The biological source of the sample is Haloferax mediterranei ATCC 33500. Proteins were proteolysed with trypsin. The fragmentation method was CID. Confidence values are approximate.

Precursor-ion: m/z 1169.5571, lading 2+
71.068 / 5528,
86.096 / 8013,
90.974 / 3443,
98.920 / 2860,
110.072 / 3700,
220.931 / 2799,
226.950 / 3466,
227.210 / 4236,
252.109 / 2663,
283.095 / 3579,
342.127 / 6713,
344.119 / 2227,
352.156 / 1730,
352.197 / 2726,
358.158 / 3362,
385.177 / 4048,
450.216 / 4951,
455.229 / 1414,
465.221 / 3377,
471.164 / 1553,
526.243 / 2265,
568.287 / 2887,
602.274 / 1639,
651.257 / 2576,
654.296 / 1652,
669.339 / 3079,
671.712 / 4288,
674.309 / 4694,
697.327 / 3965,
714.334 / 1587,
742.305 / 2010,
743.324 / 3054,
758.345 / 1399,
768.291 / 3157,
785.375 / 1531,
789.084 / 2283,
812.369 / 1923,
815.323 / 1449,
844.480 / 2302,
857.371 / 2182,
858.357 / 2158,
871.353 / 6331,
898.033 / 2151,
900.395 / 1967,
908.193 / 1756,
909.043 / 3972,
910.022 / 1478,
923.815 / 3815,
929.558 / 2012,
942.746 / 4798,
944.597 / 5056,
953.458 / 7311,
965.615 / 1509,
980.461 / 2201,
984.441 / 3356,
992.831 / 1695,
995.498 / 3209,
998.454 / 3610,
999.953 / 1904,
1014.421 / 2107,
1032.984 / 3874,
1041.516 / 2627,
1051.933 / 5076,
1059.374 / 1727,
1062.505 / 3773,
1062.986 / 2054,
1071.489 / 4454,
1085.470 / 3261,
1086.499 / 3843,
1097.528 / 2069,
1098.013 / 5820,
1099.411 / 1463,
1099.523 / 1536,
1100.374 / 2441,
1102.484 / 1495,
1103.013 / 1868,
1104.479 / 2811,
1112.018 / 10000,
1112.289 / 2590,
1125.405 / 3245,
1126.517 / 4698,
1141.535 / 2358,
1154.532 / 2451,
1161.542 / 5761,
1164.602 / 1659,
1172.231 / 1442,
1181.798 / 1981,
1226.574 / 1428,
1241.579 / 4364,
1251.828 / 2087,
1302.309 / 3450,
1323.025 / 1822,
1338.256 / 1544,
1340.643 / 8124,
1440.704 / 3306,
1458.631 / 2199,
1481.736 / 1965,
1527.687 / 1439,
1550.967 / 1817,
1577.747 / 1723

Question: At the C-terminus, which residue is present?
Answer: Proline, written P.

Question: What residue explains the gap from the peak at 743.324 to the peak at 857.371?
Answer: Peak-to-peak difference 114.047; matches asparagine (N), residue mass 114.043.

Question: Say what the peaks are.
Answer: 352.197 [y3 +HVP] | 743.324 [y6 +FED] | 857.371 [y7 +N] | 1085.470 [y9 +VE] | 1241.579 [y11 +GV] | 1340.643 [y12 +V] | 999.953 [y18²⁺] | 697.327 [b6] | 812.369 [b7 +D] | 998.454 [b9 +SV] | 1097.528 [b10 +V] | 1154.532 [b11 +G] | 1481.736 [b14 +VVE] | 1062.505 [b19²⁺] | 1112.018 [b20²⁺ +V] | 1104.479 [y20-NH3²⁺] | 980.461 [b9-H2O] | 1577.747 [b15-H2O] | 1103.013 [b20-H2O²⁺] | 669.339 [a6] | 342.127 [int PED] | 352.156 [int DHV] | 358.158 [int DEI] | 86.096 [imm. L/I] | 110.072 [imm. H]

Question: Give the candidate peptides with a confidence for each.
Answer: LPEDEIDSVVGVVENFEDHVP
Reliability: 99%

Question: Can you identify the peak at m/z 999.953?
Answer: Peak at m/z 999.953, assigned y18²⁺: the last 18 residues (DEIDSVVGVVENFEDHVP), charge 2+.

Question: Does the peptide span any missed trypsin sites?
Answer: No missed sites.